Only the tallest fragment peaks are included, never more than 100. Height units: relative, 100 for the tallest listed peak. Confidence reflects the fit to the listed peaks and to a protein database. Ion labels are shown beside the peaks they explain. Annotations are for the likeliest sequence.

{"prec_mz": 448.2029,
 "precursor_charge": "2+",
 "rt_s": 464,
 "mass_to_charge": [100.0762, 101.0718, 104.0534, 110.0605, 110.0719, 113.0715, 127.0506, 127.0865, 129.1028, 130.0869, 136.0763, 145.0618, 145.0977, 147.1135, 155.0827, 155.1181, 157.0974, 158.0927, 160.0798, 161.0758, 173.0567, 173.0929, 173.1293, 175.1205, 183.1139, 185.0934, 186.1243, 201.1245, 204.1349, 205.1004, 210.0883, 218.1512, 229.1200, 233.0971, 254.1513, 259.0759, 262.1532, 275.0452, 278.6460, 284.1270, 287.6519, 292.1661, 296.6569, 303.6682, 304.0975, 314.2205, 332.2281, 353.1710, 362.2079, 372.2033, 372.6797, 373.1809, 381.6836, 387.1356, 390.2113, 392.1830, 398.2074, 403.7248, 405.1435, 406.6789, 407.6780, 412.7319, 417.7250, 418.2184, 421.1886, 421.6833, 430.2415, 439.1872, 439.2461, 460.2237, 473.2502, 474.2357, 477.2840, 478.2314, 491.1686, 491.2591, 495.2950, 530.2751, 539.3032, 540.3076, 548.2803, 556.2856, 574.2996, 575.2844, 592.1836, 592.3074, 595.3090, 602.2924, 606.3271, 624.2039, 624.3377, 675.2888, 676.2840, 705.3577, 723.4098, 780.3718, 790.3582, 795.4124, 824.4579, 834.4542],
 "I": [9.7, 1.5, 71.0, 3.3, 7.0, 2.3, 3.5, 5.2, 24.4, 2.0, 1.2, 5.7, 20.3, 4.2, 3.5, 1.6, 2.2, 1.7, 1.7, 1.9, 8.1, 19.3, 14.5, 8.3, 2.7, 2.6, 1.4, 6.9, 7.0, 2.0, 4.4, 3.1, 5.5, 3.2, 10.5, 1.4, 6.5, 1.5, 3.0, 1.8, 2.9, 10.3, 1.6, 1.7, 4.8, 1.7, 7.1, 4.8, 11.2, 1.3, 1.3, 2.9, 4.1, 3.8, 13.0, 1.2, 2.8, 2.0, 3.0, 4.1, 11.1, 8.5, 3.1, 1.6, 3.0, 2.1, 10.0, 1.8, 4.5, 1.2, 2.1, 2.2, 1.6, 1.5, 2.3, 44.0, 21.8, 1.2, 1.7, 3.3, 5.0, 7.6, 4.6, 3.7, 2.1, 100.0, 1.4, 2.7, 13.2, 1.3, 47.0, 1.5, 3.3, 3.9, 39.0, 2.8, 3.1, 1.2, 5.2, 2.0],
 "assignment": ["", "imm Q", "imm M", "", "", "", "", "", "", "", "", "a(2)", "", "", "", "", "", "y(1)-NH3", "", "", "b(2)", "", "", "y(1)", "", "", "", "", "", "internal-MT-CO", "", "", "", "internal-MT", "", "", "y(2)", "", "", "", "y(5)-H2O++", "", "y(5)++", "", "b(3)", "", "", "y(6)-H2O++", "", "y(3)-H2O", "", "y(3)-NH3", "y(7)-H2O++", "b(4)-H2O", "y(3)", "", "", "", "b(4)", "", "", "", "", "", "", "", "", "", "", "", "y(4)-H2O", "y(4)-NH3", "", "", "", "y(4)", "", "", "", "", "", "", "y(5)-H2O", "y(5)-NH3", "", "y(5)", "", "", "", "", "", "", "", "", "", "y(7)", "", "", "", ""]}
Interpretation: DGMTTQSR
ID confidence: 99%
Also possible: n/a
Modifications: none
Calculated monoisotopic mass: 894.3865 Da
Explained intensity: 41%
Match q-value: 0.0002
Protein: Protein HflK (hflK, A0A4P6HPJ5)
Neutral mass: 894.391 Da
Stretches of unproven order: none
Probable second peptide in the scan: ATVEYKGK, 2+, precursor 448.25. Ions: 147.1135 (y(1)) | 173.0929 (b(2)) | 204.1349 (y(2)) | 332.2281 (y(3)) | 495.2950 (y(4)) | 624.3377 (y(5)) | 723.4098 (y(6)) | 824.4579 (y(7))

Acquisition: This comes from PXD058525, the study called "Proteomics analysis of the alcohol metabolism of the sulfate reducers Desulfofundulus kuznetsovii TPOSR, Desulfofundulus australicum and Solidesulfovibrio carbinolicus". Conditions of this sample: material: cells; genotype: wild type; treatment: electron donor: methanol; dose: 20 mM; medium: sulfate basal medium with cobalt and vitamin B12; time: mid-exponential phase. Protease used: trypsin. The fragmentation method was HCD, and the measurements were made on Orbitrap Exploris 480.